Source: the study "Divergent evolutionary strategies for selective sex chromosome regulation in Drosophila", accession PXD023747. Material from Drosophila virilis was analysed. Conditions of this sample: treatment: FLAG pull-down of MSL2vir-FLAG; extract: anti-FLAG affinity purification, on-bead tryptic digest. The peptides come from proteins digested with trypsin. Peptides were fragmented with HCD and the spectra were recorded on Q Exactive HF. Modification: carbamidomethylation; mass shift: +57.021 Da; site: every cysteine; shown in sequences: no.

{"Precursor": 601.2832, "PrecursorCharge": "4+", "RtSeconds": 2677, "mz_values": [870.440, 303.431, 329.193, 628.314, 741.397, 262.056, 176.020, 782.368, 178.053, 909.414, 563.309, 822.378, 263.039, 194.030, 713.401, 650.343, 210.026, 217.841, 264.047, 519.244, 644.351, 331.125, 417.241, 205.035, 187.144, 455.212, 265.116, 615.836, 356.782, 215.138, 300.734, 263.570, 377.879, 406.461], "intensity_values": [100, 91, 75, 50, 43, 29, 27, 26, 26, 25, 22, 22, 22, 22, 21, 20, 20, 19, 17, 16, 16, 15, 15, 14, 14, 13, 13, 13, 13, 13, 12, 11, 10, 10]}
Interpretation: ARNNTALEYSGTSGASGDSPHPGR [fairly confident]
Theoretical neutral mass: 2401.1007 Da; Error: +1.3 ppm; Cleavages seen: 9 of 23; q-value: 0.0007; Observed mass: 2401.104 Da; Order not shown by the fragments: A1-A6, Y9-S13, G14-A15, G17-D18, P20-H21, P22-R24
Assignments:
329.19	y3
563.31	y5
650.34	y6
822.38	y8
909.41	y9
455.21	y9^2
519.24	y11^2
628.31	b6
741.40	b7
870.44	b8
713.40	a7
331.13	int(ASGD)